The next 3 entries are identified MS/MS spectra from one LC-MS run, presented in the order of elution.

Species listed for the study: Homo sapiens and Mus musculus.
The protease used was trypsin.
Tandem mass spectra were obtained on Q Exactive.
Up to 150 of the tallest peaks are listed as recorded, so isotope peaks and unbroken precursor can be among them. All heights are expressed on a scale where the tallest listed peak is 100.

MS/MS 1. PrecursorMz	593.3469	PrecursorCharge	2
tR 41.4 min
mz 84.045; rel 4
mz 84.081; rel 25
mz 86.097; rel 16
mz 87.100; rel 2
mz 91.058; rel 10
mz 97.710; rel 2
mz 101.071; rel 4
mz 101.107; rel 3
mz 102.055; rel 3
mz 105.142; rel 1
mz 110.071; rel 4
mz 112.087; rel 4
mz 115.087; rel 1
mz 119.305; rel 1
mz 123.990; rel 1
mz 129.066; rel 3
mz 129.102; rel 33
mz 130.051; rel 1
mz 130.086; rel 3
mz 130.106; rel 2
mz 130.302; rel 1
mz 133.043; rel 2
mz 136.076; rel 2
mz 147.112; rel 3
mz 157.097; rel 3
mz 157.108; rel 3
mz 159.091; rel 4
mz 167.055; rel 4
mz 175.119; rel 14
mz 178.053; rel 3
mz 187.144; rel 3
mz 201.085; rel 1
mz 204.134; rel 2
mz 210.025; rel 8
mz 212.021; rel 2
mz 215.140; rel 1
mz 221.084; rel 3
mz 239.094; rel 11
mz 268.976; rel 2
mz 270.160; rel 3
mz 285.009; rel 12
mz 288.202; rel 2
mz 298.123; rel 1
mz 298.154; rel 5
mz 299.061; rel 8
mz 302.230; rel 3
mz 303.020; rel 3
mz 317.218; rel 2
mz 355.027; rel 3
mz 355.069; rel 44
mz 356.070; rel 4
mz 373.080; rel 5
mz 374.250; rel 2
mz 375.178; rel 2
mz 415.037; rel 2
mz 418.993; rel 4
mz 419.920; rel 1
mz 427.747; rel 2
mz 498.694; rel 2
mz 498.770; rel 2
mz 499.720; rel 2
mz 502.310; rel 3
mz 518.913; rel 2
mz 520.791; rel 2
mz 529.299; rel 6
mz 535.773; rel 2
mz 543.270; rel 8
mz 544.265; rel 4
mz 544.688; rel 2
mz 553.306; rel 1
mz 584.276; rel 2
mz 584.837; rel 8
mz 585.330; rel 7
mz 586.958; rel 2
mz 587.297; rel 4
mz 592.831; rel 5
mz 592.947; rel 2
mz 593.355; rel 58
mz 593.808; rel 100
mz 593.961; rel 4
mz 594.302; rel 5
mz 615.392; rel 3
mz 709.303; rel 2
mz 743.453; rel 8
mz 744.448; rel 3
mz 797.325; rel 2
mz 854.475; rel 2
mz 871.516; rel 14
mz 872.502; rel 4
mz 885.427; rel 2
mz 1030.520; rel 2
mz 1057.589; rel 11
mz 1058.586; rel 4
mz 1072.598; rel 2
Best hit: KWQQLQAKR, probability 99%
Mods: none
Precursor error: +1.2 ppm
Precursor neutral mass: 1184.679 Da
Residues whose order the peaks leave open: A7-K8
Fragment matches: 84.081 imm(K-NH3), 86.097 imm(L/I), 871.516 y7+, 175.119 y1+, 1057.589 y8+, 743.453 y6+, 584.837 p-NH3++, 529.299 y8++, 298.154 b2-NH3+, 84.045 imm(Q-NH3), 159.091 imm(W), 1058.586 y8+ 13C, 112.087 imm(R-NH3), 101.071 imm(Q), 101.107 a1+, 157.108 y1-H2O+, 615.392 y5+, 502.310 y4+, 854.475 y7-NH3+, 374.250 y3+, 427.747 y7-NH3++, 520.791 y8-NH3++, 87.100 imm(L/I) 13C

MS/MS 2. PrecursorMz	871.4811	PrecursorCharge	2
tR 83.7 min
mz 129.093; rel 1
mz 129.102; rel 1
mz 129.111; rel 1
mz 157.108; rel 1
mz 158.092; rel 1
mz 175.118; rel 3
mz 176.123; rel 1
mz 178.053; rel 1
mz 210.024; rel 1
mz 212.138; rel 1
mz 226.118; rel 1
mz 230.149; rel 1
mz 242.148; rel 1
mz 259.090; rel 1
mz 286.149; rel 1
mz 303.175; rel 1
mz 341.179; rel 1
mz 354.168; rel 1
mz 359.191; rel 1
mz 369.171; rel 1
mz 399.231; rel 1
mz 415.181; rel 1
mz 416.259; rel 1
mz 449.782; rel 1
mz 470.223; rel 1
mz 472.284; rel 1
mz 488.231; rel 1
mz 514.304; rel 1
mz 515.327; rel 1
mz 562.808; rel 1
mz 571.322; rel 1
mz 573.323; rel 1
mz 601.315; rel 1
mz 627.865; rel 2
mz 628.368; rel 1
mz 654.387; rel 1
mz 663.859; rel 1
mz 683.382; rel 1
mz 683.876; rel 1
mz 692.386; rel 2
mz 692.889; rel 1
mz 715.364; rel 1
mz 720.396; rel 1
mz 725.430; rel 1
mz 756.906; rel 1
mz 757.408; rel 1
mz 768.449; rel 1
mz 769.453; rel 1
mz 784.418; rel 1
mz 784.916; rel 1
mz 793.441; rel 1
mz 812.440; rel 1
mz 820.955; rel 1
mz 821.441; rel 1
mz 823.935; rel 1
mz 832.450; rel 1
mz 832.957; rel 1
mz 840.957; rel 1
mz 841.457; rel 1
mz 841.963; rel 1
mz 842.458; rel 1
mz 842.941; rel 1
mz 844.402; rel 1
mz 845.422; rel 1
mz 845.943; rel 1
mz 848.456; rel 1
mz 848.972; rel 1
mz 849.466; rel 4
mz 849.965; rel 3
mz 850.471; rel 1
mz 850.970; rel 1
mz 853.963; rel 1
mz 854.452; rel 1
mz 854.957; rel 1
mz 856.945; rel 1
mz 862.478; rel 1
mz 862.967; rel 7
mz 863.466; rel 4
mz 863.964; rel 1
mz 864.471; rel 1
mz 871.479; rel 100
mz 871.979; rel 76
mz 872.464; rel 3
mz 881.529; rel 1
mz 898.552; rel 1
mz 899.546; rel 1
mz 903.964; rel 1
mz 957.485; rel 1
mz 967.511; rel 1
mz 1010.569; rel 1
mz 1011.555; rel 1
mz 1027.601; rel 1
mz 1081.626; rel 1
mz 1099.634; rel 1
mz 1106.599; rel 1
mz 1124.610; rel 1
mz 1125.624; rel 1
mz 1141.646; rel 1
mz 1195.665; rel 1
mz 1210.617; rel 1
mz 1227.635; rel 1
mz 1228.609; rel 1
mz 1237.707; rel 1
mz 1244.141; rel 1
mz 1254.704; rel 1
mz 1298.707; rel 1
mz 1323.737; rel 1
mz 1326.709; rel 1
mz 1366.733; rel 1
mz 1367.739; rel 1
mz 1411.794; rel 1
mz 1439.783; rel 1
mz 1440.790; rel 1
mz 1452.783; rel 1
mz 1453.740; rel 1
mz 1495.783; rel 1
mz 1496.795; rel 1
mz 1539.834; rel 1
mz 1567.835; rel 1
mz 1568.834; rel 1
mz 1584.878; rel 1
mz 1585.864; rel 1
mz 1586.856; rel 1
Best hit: TKEEINELNRVIQR, probability 99%
Mods: none
Precursor error: -0.3 ppm
Precursor neutral mass: 1740.948 Da
Residues whose order the peaks leave open: N9-R10
Fragment matches: 871.479 p++, 871.979 p++ 13C, 862.967 p-NH3++, 863.466 p-NH3++ 13C, 175.118 y1+, 692.386 y11++, 627.865 y10++, 862.478 p-H2O++, 1567.835 b13+, 692.889 y11++ 13C, 1568.834 b13+ 13C, 628.368 y10++ 13C, 1495.783 y12-NH3+, 1124.610 y9-NH3+, 230.149 b2+, 756.906 y12++, 303.175 y2+, 416.259 y3+, 768.449 y6-NH3+, 515.327 y4+, 898.552 y7+, 359.191 b3+, 488.231 b4+, 757.408 y12++ 13C, 1366.733 y11-NH3+, 601.315 b5+, 1237.707 y10-NH3+, 1439.783 b12+, 1010.569 y8-NH3+, 863.964 p-NH3++ 13C2, 286.149 y2-NH3+, 784.418 b13++, 1496.795 y12-NH3+ 13C, 881.529 y7-NH3+, 812.440 y13-NH3++, 864.471 p-NH3++ 13C3, 1227.635 b10+, 844.402 b7+, 784.916 b13++ 13C, 157.108 y1-H2O+, 212.138 b2-H2O+, 820.955 y13++, 449.782 y7++, 1326.709 b11+, 1539.834 a13+, 720.396 b12++, 573.323 a5+, 1141.646 y9+, 341.179 b3-H2O+, 158.092 y1-NH3+, 470.223 b4-H2O+, 1440.790 b12+ 13C, 683.382 y11-H2O++, 399.231 y3-NH3+, 1367.739 y11-NH3+ 13C, 514.304 y8++, 715.364 b6+, 1027.601 y8+, 571.322 y9++, 663.859 b11++, 129.111 imm(R), 562.808 y9-NH3++, 957.485 b8+, 242.148 int IQ, 1298.707 a11+, 1210.617 b10-NH3+, 1254.704 y10+, 769.453 y6-NH3+ 13C, 1411.794 a12+, 259.090 int EE, 176.123 y1+ 13C

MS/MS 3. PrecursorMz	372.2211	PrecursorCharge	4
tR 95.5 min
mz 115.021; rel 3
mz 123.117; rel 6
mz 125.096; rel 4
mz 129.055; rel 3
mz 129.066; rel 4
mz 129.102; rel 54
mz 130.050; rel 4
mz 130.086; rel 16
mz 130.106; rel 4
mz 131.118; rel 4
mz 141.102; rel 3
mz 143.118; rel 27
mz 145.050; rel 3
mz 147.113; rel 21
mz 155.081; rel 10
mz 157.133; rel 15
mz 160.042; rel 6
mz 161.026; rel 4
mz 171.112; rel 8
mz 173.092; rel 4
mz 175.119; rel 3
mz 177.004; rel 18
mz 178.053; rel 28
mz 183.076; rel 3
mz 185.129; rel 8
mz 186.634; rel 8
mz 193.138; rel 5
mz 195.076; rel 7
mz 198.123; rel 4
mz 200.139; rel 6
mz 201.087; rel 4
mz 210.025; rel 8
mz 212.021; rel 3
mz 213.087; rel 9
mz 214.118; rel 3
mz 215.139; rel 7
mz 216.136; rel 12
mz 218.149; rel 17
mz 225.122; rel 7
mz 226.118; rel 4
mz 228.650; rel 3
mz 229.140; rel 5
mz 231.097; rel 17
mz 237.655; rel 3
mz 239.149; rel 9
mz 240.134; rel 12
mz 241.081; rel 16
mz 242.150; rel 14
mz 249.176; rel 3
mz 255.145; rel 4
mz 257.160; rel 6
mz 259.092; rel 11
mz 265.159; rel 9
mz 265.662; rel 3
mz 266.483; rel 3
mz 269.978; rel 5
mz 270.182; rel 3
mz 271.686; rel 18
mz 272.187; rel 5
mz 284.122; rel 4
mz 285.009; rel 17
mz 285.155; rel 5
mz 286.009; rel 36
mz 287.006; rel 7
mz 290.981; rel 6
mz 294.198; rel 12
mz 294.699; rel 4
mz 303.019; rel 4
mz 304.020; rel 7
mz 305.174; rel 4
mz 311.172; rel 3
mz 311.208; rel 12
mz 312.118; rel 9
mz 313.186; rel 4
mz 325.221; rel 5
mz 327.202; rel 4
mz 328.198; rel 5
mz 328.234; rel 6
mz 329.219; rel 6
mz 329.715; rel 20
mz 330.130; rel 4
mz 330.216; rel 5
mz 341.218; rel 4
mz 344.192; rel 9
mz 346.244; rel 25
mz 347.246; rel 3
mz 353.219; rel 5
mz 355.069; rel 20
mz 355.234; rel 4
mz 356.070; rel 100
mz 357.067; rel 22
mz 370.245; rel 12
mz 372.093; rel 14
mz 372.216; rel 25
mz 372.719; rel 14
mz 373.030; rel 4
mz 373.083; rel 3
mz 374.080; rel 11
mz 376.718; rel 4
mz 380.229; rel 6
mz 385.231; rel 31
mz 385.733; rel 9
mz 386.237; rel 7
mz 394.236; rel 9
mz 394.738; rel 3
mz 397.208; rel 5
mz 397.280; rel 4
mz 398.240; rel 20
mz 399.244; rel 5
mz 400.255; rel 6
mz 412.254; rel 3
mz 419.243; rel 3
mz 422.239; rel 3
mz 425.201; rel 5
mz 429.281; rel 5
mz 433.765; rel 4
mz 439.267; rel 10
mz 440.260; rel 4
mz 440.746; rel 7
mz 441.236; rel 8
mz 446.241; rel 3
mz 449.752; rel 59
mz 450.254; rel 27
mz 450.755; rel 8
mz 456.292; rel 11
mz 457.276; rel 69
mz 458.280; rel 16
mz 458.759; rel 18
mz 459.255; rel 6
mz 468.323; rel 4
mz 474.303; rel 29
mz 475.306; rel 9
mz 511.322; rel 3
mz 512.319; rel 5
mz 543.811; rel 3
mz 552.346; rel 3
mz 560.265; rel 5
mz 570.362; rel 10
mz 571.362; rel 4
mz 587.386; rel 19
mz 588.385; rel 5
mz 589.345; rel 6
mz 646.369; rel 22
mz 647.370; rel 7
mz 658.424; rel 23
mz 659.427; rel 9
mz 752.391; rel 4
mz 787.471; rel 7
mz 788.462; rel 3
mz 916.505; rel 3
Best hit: SKLAGLEEALQKAK, probability 99%
Mods: none
Precursor error: -0.6 ppm
Precursor neutral mass: 1484.855 Da
Residues whose order the peaks leave open: S1-K2
Fragment matches: 457.276 b5+, 449.752 y8-H2O++, 129.102 y1-H2O+, 385.231 y7-H2O++, 474.303 y4+, 450.254 y8-H2O++ 13C, 346.244 y3+, 658.424 y6+, 147.113 y1+, 329.715 y6++, 587.386 y5+, 458.759 y8++, 218.149 y2+, 130.086 y1-NH3+, 458.280 b5+ 13C, 242.150 int LAG, 370.245 int LQK, 294.198 y5++, 311.208 b3-H2O+, 216.136 b2+, 456.292 y4-H2O+, 439.267 b5-H2O+, 570.362 b6+, 312.118 int EEA-H2O, 394.236 y7++, 475.306 y4+ 13C, 385.733 y7-H2O++ 13C, 659.427 y6+ 13C, 441.236 b9-H2O++, 450.755 y8-H2O++ 13C2, 787.471 y7+, 386.237 y7-H2O++ 13C2, 329.219 b3+, 328.234 y3-H2O+, 400.255 b4+, 200.139 y2-H2O+, 588.385 y5+ 13C, 429.281 a5+, 229.140 b5++, 330.216 y6++ 13C, 328.198 int QKA, 313.186 int ALQ, 130.106 y1-H2O+ 13C, 330.130 int EEA, 198.123 b2-H2O+, 571.362 b6+ 13C, 355.234 int LAGL, 294.699 y5++ 13C, 552.346 b6-H2O+, 347.246 y3+ 13C, 394.738 y7++ 13C, 543.811 y10++, 237.655 y4++, 916.505 y8+